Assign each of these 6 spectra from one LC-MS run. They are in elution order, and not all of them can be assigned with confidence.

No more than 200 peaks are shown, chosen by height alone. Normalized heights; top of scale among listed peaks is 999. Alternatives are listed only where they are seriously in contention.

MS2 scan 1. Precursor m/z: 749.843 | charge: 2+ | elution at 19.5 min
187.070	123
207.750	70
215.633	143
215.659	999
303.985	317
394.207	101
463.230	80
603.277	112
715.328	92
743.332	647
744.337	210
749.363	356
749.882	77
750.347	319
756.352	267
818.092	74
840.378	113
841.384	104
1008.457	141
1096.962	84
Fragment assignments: {"187.070": "y2-H2O", "394.207": "int(PPAQ)", "603.277": "b12-H2O++", "743.332": "b7", "744.337": "b7 13C", "756.352": "y8", "840.378": "b8", "841.384": "b8 13C", "1008.457": "b10"}
Likeliest peptide: RAEAGEEPPAQSAEG
Chance of being right: 60%
Other possibilities: none

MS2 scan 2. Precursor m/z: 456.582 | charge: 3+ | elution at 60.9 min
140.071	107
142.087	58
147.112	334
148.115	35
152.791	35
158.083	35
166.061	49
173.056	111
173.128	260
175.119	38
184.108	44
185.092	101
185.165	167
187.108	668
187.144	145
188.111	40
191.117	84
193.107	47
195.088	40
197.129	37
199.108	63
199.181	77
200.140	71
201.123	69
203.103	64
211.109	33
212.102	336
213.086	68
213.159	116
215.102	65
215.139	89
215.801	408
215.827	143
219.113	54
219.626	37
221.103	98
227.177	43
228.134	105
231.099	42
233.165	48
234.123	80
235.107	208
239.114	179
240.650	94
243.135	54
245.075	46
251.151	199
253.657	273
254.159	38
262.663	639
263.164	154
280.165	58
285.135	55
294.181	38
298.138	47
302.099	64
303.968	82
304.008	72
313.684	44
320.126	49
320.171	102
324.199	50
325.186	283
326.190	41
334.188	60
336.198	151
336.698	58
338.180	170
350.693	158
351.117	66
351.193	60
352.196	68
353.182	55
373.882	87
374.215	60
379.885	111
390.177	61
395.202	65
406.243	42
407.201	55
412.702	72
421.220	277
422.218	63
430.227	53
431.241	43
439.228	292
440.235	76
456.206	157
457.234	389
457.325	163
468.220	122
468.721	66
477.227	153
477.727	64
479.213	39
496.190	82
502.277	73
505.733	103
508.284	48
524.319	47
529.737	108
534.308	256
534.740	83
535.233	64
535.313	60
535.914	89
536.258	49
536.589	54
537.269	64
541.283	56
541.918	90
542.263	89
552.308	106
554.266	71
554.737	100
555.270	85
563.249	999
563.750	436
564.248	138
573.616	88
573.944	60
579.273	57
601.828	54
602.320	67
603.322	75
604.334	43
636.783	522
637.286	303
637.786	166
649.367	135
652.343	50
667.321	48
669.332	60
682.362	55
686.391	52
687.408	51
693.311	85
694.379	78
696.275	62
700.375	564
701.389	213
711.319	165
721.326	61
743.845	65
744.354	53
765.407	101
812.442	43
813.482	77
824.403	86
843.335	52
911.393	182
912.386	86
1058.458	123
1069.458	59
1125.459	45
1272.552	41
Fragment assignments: {"147.112": "y1", "148.115": "y1 13C", "203.103": "a2", "213.086": "b2-H2O", "231.099": "b2", "294.181": "y2", "350.693": "y6++", "351.193": "y6++ 13C", "379.885": "y10+++", "431.241": "y3", "502.277": "y4", "537.269": "b5-H2O", "555.270": "b5", "602.320": "b11-H2O++", "603.322": "y5", "682.362": "y6-H2O", "700.375": "y6", "765.407": "b7"}
Likeliest peptide: ETPNILPTAHFK
Chance of being right: 90%
Other possibilities: none
Monoisotopic mass: 1366.7245 Da; Cleavages seen: 8 of 11

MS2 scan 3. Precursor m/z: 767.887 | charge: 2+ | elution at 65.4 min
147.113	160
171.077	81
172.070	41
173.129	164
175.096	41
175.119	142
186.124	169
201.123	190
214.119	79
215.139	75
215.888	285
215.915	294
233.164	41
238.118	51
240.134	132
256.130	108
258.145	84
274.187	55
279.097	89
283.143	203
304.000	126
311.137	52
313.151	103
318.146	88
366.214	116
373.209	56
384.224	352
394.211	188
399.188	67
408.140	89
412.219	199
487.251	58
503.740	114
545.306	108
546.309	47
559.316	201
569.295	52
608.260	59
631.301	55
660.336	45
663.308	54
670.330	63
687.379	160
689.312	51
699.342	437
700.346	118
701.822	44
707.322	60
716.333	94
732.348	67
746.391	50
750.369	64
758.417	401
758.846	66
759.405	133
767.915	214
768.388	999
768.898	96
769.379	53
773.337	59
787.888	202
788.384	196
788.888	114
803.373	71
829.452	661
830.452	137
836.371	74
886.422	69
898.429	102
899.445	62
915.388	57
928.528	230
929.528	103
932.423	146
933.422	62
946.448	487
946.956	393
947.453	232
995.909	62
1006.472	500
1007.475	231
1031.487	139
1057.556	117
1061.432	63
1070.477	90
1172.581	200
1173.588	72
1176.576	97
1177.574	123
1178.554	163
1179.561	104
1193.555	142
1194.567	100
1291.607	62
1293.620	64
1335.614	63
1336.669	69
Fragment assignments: {"147.113": "y1", "240.134": "b3-H2O", "258.145": "b3", "373.209": "y3", "487.251": "y4", "803.373": "y7", "915.388": "y8-NH3", "932.423": "y8", "933.422": "y8 13C", "1031.487": "y9", "1178.554": "y10", "1179.561": "y10 13C"}
Likeliest peptide: ASVVFVEANMNPEK
Chance of being right: 90%
Other possibilities: none
Monoisotopic mass: 1533.7497 Da; Cleavages seen: 8 of 13

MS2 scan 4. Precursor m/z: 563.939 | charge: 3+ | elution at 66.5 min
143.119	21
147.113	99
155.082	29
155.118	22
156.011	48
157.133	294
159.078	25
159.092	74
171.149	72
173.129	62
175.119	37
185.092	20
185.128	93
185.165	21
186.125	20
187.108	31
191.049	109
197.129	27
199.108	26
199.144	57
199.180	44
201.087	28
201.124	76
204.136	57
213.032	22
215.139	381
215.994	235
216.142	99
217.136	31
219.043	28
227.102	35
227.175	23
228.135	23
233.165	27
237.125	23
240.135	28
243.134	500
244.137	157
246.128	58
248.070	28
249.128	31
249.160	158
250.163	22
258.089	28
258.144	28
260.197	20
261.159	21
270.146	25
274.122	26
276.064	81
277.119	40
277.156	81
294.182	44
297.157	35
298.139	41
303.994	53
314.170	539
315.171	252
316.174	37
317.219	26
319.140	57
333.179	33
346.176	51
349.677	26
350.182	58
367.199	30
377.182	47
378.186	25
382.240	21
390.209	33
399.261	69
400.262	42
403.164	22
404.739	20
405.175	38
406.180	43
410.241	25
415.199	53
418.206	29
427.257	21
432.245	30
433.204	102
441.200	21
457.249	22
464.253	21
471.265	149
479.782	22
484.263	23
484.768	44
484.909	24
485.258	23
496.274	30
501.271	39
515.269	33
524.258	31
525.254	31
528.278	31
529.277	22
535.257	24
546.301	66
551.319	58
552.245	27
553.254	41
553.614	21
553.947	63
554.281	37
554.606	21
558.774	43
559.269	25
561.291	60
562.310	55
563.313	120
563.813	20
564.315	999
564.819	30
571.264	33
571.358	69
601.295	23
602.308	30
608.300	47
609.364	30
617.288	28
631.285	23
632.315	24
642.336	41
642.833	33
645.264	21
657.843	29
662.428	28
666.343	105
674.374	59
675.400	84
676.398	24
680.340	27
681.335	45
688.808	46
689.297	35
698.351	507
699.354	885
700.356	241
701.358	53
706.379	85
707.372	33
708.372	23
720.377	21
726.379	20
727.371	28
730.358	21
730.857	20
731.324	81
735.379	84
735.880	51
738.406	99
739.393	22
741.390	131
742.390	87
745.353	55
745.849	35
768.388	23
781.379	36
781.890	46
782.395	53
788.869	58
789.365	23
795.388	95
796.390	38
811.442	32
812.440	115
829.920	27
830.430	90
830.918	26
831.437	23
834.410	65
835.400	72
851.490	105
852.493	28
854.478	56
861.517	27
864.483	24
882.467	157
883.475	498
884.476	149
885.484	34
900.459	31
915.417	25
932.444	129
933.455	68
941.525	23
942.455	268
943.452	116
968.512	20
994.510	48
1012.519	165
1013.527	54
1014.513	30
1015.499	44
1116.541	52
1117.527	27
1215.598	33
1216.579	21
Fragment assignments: {"147.113": "y1", "173.129": "a2", "201.124": "b2", "258.144": "y2-NH3", "418.206": "y7++", "535.257": "y9++", "681.335": "y5", "688.808": "y11++", "745.353": "y12++", "745.849": "y12++ 13C", "788.869": "y13++", "789.365": "y13++ 13C", "835.400": "y7", "915.417": "y8-NH3", "932.444": "y8", "933.455": "y8 13C", "1216.579": "y10"}
Likeliest peptide: LSLC(+57.02)FHPPGYNEQK
Chance of being right: 90%
Other possibilities: none
Monoisotopic mass: 1688.7981 Da; Cleavages seen: 9 of 13
Likely also present: IEAIPSGYFK/2 at m/z 562.80, with b2 243.134, y2 294.182, b3 314.170, b4 427.257, y3 457.249, y5 601.295, y6 698.351, y7 811.442

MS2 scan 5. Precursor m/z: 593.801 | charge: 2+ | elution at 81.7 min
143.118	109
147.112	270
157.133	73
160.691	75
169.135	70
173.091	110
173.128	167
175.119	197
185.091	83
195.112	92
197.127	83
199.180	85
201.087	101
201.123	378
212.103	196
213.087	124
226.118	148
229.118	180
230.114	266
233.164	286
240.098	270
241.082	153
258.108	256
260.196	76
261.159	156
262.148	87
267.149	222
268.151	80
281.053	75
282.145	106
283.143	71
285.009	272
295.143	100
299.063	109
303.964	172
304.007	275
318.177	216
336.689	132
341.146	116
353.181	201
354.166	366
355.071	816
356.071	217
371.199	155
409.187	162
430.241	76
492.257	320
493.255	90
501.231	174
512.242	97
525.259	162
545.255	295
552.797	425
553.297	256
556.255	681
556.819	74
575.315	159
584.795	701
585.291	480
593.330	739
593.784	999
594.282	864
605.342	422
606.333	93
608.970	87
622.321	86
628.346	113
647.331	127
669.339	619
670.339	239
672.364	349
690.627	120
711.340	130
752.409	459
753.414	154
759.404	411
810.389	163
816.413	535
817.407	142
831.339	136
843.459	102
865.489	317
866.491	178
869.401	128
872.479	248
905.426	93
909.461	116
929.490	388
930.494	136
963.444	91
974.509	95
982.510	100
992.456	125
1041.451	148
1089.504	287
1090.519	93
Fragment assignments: {"175.119": "y1", "230.114": "a2", "240.098": "b2-H2O", "241.082": "b2-NH3", "258.108": "b2", "262.148": "y2", "353.181": "b3-H2O", "354.166": "b3-NH3", "409.187": "y3", "492.257": "y4-CH4SO", "493.255": "y4-CH4SO 13C", "501.231": "b4-NH3", "556.255": "y4", "584.795": "p-H2O++", "585.291": "p-H2O++ 13C", "605.342": "y5-CH4SO", "669.339": "y5", "670.339": "y5 13C", "752.409": "y6-CH4SO", "753.414": "y6-CH4SO 13C", "816.413": "y6", "865.489": "y7-CH4SO", "866.491": "y7-CH4SO 13C", "929.490": "y7", "930.494": "y7 13C"}
Likeliest peptide: QELFLFM(+15.99)SR
Chance of being right: 99%
Other possibilities: none
Monoisotopic mass: 1185.5852 Da; Cleavages seen: 7 of 8

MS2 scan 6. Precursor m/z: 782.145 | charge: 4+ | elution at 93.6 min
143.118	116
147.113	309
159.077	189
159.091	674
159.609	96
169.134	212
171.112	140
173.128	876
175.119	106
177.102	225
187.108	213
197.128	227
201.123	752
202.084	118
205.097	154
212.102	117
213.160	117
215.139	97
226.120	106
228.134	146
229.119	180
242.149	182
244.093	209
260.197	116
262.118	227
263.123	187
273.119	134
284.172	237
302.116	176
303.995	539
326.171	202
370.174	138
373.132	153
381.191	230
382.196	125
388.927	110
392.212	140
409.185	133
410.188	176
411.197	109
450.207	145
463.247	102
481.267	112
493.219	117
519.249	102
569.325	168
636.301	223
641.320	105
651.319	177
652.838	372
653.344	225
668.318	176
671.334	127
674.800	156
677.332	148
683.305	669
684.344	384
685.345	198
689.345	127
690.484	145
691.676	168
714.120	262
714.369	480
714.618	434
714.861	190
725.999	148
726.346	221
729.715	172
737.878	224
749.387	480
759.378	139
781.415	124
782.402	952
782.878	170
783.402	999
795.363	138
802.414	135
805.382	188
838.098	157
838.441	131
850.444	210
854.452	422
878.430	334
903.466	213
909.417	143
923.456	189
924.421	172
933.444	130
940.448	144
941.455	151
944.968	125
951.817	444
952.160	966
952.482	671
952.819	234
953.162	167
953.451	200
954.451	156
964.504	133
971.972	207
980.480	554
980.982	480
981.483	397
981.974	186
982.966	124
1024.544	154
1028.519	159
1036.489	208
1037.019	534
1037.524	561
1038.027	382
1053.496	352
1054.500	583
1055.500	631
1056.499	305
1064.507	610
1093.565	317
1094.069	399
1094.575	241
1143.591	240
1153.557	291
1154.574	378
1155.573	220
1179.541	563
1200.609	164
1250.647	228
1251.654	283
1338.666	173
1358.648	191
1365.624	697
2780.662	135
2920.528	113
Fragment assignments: {"147.113": "y1", "159.077": "b2", "159.091": "immonium W", "242.149": "int(GLA)", "273.119": "b3", "284.172": "y2", "326.171": "int(PVE)", "370.174": "b4", "392.212": "y6++", "569.325": "y4", "684.344": "y5", "685.345": "y5 13C", "691.676": "y18+++", "714.120": "y25++++", "714.369": "y25++++ 13C", "714.618": "y25++++ 13C2", "726.346": "b7", "737.878": "y13++", "854.452": "y7", "940.448": "b9", "941.455": "b9 13C", "951.817": "y25+++", "952.160": "y25+++ 13C", "971.972": "y17-NH3++", "980.480": "y17++", "980.982": "y17++ 13C", "981.483": "y17++ 13C2", "1024.544": "y9", "1028.519": "y18-NH3++", "1036.489": "b10-NH3", "1037.019": "y18++", "1037.524": "y18++ 13C", "1038.027": "y18++ 13C2", "1093.565": "y19++", "1094.069": "y19++ 13C", "1094.575": "y19++ 13C2", "1200.609": "y21++", "1250.647": "y11", "1251.654": "y11 13C"}
Likeliest peptide: ASNPVEQDVLIDEQLHSPEGLAVDWVHK
Chance of being right: 99%
Other possibilities: none
Monoisotopic mass: 3124.5465 Da; Cleavages seen: 16 of 27

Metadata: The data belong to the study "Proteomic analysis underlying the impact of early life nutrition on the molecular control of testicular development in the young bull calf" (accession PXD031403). Sample: Bos taurus. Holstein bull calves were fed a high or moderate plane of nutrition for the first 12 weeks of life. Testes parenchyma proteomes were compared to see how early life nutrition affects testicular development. Recorded for this sample: material: testes parenchyma. Proteins were subjected to digestion with trypsin. Instrument: Q Exactive; fragmentation: HCD.